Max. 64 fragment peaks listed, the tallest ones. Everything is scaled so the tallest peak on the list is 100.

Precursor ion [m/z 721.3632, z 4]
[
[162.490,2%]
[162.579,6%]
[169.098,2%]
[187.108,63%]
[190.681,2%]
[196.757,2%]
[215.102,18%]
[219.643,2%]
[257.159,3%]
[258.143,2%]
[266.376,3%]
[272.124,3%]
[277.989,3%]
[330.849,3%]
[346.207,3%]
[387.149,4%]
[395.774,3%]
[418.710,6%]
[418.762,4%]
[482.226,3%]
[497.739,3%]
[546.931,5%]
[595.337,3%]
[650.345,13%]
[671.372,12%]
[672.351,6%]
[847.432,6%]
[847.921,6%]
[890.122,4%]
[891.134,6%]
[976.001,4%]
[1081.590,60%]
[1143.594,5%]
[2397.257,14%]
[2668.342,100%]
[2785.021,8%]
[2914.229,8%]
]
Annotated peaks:
346.21: y3 +AQK
671.37: y6 +PEV
1081.59: y10
847.43: y15(2+)
976.00: y17(2+) +KE
2397.26: y21
2668.34: y24 +GDV
890.12: y24(3+)
215.10: b2 +DV
272.12: b3 +G
387.15: b4 +D
257.16: y2-H2O
258.14: y2-NH3
187.11: a2
169.10: internal PA
Proposed peptide: DVGDVLDAFKEPEEEKPALEPEVAQK
Estimated confidence: 0.90
Alternatives: nothing close
Modified residues: none
Calculated mass: 2881.4233 Da
Matched intensity: 75%
Bond coverage: 9 of 25
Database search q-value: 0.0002
Protein: Eukaryotic translation initiation factor 4 gamma 1-like isoform X1 (LOC113115422, A0A6P6QZJ3)
Location: 581-606

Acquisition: The sample was taken from Carassius carassius. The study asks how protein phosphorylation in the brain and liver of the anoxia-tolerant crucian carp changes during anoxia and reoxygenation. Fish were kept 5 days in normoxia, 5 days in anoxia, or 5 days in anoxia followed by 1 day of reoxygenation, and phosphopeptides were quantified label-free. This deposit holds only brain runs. Sample conditions: material: brain; extract: phosphopeptides (TiO2 enrichment). For digestion, trypsin was used. Mass spectrometer: Q Exactive.